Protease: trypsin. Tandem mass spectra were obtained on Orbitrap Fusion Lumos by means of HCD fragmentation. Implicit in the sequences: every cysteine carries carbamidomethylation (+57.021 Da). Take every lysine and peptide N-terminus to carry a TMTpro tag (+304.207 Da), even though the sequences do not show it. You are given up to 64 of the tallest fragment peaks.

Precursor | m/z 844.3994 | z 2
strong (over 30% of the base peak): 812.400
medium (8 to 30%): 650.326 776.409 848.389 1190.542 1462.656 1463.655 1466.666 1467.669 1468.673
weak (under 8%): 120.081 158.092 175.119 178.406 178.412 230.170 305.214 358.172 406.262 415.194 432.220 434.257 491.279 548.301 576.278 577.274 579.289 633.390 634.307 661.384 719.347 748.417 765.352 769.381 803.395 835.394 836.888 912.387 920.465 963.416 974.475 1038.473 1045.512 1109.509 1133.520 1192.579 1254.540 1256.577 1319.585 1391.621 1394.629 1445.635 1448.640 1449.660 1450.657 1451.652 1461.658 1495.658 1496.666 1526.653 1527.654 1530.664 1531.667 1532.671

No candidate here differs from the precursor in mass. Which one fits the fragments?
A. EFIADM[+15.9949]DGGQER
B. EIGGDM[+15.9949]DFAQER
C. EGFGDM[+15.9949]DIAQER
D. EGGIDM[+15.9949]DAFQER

Answer: D (EGGIDM[+15.9949]DAFQER). Matched fragment ions of the b and y series: 5 for A, 11 for B, 6 for C and 15 for D.

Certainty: secure, 99%
Annotated peaks: 812.400 is p-CH4SO++, 650.326 is y5, 848.389 is y7-CH4SO, 776.409 is b5, 1190.542 is y11-CH4SO, 974.475 is b7-CH4SO, 434.257 is b1, 175.119 is y1, 912.387 is y7, 661.384 is b4, 1038.473 is b7, 633.390 is a4, 748.417 is a5, 1045.512 is b8-CH4SO, 1254.540 is y11, 548.301 is b3, 765.352 is y6, 1109.509 is b8, 406.262 is a1, 579.289 is y4, 1192.579 is b9-CH4SO, 305.214 is tag ion, 835.394 is p-H2O++, 1133.520 is y10-CH4SO, 963.416 is y8-CH4SO, 1496.666 is b11-NH3, 491.279 is b2, 415.194 is y3-NH3, 1256.577 is b9, 432.220 is y3, 1495.658 is b11-H2O, 158.092 is y1-NH3, 120.081 is Imm-F